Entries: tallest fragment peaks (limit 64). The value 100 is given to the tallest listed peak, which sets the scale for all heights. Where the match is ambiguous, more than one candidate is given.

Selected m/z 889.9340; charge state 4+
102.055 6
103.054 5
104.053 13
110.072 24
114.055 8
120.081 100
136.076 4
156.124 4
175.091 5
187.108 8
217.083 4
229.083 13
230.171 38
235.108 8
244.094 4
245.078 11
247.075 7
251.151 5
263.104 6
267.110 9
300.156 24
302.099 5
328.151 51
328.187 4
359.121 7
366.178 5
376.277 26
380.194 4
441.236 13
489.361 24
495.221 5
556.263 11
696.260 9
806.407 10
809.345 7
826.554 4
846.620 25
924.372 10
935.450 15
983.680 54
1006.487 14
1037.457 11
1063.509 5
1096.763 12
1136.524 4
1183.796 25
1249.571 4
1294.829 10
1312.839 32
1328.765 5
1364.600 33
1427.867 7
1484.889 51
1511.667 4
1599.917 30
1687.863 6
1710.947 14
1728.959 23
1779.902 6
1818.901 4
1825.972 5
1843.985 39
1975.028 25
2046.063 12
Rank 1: (ac)-ADVLDLHEAGGEDFAMDEDGDESIHK(tmt)LK(tmt) [0.99]
Mods: acetylation on the N-terminus, a TMT 6/10/11-plex tag on K26 and a TMT 6/10/11-plex tag on K28 | Calculated mass: 3555.7081 Da | Intensity explained: 90% | Bond coverage: 25 of 27 | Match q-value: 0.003 | Taxon: Homo sapiens | Precursor neutral mass: 3555.707 Da | Stretches of unproven order: L6-H7, G11-E12
Assigned peaks: y1 at 376.28, y2 at 489.36, y3 at 846.62, y4 at 983.68, y5 at 1096.76, y6 at 1183.80, y7 at 1312.84, y8 at 1427.87, y9 at 1484.89, y10 at 1599.92, y11 at 1728.96, y12 at 1843.99, y13 at 1975.03, y14 at 2046.06, b1 at 114.06, b2 at 229.08, b3 at 328.15, b4 at 441.24, b5 at 556.26, b7 at 806.41, b8 at 935.45, b9 at 1006.49, b10 at 1063.51, b12 at 1249.57, b13 at 1364.60, b14 at 1511.67, y7-H2O at 1294.83, y11-H2O at 1710.95, y12-H2O at 1825.97, a3 at 300.16, int ES at 217.08, int DF-CO at 235.11, int GGE at 244.09, int ED at 245.08, int MD at 247.08, int LH at 251.15, int DF at 263.10, int HE at 267.11, int GED at 302.10, int DVL at 328.19, int GGED at 359.12, int DLH at 366.18, int LHE at 380.19, int DLHE at 495.22, imm E at 102.06, imm M at 104.05, imm H at 110.07, imm F at 120.08, cleaved tag at 230.17

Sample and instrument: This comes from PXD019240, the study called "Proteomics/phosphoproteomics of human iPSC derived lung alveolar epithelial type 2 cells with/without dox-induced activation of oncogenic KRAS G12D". The sample analysed here came from Homo sapiens. Sample conditions: strain: iPSC line with NKX2-1 GFP and SFTPC tdTomato reporters; material: iPSC-derived alveolar epithelial type 2 cells; genotype: doxycycline-inducible KRAS G12D in AAVS1; extract: whole proteome; tmt mix: doxycycline vs vehicle. The digestion used trypsin. The mass spectrometer used for acquisition was Q Exactive HF-X. Note that fragments of known charge are reported as if singly charged.